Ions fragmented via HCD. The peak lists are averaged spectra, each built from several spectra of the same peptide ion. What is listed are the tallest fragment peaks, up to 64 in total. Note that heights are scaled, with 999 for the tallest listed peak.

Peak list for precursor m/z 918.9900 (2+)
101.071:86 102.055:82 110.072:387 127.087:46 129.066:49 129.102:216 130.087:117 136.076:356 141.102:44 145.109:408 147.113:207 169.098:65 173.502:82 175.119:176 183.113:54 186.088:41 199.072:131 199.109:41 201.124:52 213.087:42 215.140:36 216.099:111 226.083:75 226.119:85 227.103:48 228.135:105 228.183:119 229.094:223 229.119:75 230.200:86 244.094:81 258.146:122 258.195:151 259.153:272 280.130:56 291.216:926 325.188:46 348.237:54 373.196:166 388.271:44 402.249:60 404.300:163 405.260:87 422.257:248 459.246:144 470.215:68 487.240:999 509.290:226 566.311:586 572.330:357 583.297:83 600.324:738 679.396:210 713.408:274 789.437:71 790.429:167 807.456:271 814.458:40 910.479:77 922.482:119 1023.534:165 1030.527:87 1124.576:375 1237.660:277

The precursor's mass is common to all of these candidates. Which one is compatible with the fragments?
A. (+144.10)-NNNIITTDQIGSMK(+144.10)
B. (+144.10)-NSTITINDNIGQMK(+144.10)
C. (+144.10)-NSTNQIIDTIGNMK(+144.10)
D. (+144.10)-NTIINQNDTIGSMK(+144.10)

Option: A; peptide: (+144.10)-NNNIITTDQIGSMK(+144.10). The counts of b and y ions that match are 17 for A, 3 for B, 6 for C and 6 for D.

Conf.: 99%
Ions assigned:
487.24 → b3
291.22 → y1
600.32 → b4
566.31 → y4
145.11 → intact tag
1124.58 → y9
572.33 → a4
1237.66 → y10
713.41 → b5
259.15 → b1
807.46 → y6
422.26 → y2
509.29 → y3
229.09 → int NN
679.40 → y5
790.43 → y6-NH3
373.20 → b2
1023.53 → y8
459.25 → a3
258.15 → int IGS
922.48 → y7
216.10 → int DQ-CO
228.14 → int NI
1030.53 → b8
101.07 → Imm-Q
583.30 → b4-NH3
244.09 → int DQ
910.48 → precursor-NH3 2+
789.44 → y6-H2O
470.22 → b3-NH3
814.46 → b6
215.14 → int IT